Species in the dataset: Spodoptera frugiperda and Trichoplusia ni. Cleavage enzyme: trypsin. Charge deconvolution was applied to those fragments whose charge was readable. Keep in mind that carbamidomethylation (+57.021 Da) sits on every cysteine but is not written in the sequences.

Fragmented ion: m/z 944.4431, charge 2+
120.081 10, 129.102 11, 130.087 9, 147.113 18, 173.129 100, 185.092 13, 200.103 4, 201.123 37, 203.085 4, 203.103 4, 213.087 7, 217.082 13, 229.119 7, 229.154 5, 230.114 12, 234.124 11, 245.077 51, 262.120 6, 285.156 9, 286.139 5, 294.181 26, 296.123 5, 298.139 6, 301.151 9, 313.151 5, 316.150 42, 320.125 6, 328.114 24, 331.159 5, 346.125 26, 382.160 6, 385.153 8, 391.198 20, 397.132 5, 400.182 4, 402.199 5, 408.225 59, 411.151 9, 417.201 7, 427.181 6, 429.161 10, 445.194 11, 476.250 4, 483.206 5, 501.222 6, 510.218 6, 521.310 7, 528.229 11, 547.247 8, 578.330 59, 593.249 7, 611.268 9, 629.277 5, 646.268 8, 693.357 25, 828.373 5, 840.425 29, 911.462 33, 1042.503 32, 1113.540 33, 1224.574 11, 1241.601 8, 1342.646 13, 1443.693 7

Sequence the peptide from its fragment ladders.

Charge 2+ and m/z 944.4431 put the neutral mass of the precursor at 1886.872 Da.

The y ladder begins at 19.018 (water plus a proton) and is read from the C-terminus:
y1 147.113: +128.095 = K
y2 294.181: +147.068 = F
y3 408.225: +114.044 = N
y4 521.310: +113.085 = L/I
y5 578.330: +57.020 = G
y6 693.357: +115.027 = D
y7 840.425: +147.068 = F
y8 911.462: +71.037 = A
y9 1042.503: +131.041 = M
y10 1113.540: +71.037 = A
y11 1241.601: +128.061 = Q
y12 1342.646: +101.045 = T
y13 1443.693: +101.047 = T
Step from the final y ion to the whole peptide (MH+): 444.19 = residues not identified by this step

From the N-terminus, the b series, with one proton (1.007) as its origin:
b2 201.123: +200.116 = possibly L/I + S, or T + V (order not shown)
b3 316.150: +115.027 = D
b4 445.194: +129.044 = E

So far the sequence reads [200.116]DETTQAMAFDGLNFK, with masses in place of the unread parts. L is written for L/I.

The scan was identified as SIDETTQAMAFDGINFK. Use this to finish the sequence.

- SI: calculated 200.116, observed 200.116
Its calculated mass is 1886.872 Da, and the precursor gives 1886.872.

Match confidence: 99%
Peaks accounted for:
120.08	imm F
129.10	y1-H2O
130.09	y1-NH3
147.11	y1
173.13	a2
185.09	int TT-H2O
200.10	int QA
201.12	b2
203.09	int AM
203.10	int TT
217.08	int DE-CO
229.12	int ID
230.11	int TQ
234.12	int NF-CO
245.08	int DE
262.12	int NF
285.16	int GIN
286.14	int DGI
294.18	y2
298.14	b3-H2O
301.15	int TQA
313.15	int TTQ-H2O
316.15	b3
320.13	int FDG
328.11	int DET-H2O
331.16	int TTQ
346.13	int DET
391.20	y3-NH3
400.18	int DGIN
402.20	int TTQA
408.23	y3
417.20	a4
427.18	b4-H2O
445.19	b4
521.31	y4
528.23	b5-H2O
578.33	y5
629.28	b6-H2O
693.36	y6
828.37	b8-H2O
840.43	y7
911.46	y8
1042.50	y9
1113.54	y10
1224.57	y11-NH3
1241.60	y11
1342.65	y12
1443.69	y13